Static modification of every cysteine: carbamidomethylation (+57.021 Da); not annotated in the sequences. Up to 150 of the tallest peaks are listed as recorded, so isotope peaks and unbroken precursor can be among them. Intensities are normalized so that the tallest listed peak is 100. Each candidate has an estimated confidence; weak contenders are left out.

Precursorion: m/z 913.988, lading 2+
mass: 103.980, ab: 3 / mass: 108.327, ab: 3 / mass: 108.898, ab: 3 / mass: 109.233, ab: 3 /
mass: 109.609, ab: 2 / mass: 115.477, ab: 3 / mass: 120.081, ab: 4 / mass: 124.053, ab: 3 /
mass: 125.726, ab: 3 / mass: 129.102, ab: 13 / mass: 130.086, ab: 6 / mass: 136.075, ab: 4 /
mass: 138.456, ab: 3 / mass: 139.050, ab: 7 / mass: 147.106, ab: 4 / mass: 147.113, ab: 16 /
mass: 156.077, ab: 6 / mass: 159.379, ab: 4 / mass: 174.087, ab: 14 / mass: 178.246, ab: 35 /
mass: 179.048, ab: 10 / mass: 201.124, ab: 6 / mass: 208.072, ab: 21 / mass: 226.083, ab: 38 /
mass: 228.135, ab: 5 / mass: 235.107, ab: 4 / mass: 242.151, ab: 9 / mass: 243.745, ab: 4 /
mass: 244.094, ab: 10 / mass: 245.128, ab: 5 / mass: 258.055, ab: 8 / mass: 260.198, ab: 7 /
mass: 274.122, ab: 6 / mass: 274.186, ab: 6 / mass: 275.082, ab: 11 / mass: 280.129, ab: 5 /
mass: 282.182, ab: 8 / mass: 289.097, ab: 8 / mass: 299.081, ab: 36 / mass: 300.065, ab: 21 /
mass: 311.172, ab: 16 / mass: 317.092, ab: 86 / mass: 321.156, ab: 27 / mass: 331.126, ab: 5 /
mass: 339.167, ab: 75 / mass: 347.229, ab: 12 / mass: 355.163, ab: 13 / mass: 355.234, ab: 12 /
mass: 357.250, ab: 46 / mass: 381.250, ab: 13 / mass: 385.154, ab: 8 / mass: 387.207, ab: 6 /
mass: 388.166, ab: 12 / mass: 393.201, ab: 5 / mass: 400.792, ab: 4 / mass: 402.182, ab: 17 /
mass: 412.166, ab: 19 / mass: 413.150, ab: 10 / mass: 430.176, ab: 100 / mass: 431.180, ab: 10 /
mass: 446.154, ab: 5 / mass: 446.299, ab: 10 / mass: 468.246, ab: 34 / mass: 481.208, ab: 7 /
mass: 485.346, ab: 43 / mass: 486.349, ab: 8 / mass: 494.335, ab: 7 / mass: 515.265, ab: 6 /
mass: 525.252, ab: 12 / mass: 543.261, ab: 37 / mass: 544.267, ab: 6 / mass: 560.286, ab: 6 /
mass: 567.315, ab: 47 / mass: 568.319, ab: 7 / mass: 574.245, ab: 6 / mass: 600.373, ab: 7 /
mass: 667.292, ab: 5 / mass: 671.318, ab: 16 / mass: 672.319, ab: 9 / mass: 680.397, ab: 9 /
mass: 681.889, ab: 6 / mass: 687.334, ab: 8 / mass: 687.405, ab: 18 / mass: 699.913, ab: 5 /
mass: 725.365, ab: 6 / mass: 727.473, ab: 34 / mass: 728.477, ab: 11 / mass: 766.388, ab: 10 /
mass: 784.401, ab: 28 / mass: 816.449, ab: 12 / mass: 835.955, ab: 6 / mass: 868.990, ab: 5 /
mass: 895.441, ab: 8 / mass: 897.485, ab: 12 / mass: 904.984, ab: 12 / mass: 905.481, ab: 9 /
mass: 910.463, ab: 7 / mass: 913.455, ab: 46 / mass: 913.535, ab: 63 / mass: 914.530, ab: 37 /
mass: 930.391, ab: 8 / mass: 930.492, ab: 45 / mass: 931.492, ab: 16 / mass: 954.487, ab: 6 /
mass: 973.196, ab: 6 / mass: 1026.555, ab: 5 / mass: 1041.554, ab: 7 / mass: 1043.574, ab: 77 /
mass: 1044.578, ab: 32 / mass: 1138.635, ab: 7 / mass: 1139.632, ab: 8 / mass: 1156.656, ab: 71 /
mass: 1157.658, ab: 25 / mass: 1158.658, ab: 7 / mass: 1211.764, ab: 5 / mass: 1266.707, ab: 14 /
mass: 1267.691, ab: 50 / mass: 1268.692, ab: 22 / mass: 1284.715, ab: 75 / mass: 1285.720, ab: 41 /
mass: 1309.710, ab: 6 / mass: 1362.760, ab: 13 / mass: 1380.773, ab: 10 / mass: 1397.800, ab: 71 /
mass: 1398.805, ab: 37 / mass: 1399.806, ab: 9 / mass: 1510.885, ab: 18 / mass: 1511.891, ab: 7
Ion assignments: [(129.102, "y1-H2O"), (130.086, "y1-NH3"), (147.113, "y1"), (226.083, "internal-NE-H2O"), (228.135, "internal-LN"), (242.151, "internal-LQ"), (244.094, "internal-NE"), (260.198, "y2"), (274.122, "internal-CL"), (289.097, "a2"), (299.081, "b2-H2O"), (300.065, "b2-NH3"), (317.092, "b2"), (331.126, "internal-NES"), (355.234, "internal-LLQ"), (357.250, "y3"), (387.207, "internal-CLL"), (402.182, "a3"), (412.166, "b3-H2O"), (413.150, "b3-NH3"), (430.176, "b3"), (431.180, "b3 isotope"), (446.154, "internal-NESD"), (485.346, "y4"), (486.349, "y4 isotope"), (515.265, "a4"), (525.252, "b4-H2O"), (543.261, "b4"), (544.267, "b4 isotope"), (600.373, "y5"), (671.318, "b5"), (672.319, "b5 isotope"), (687.405, "y6"), (766.388, "b6-H2O"), (784.401, "b6"), (816.449, "y7"), (835.955, "y14 2+"), (897.485, "b7"), (904.984, "precursor-H2O 2+"), (905.481, "precursor-H2O 2+ isotope"), (930.492, "y8"), (931.492, "y8 isotope"), (1026.555, "y9-NH3"), (1043.574, "y9"), (1044.578, "y9 isotope"), (1139.632, "y10-NH3"), (1156.656, "y10"), (1157.658, "y10 isotope"), (1158.658, "y10 2nd isotope"), (1266.707, "y11-H2O"), (1267.691, "y11-NH3"), (1268.692, "y11-NH3 isotope"), (1284.715, "y11"), (1285.720, "y11 isotope"), (1380.773, "y12-NH3"), (1397.800, "y12"), (1398.805, "y12 isotope"), (1399.806, "y12 2nd isotope"), (1510.885, "y13"), (1511.891, "y13 isotope")]
Best candidate: [Acetyl]-NCLLQLLNESDKPIK
Probability: 55%
Competing matches: none of these (prob. 45%)
Neutral mass: 1825.961 Da

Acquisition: Organism(s): Prevotella intermedia ATCC 25611 = DSM 20706. Protease for the digest: trypsin. Measured on Orbitrap Fusion Lumos.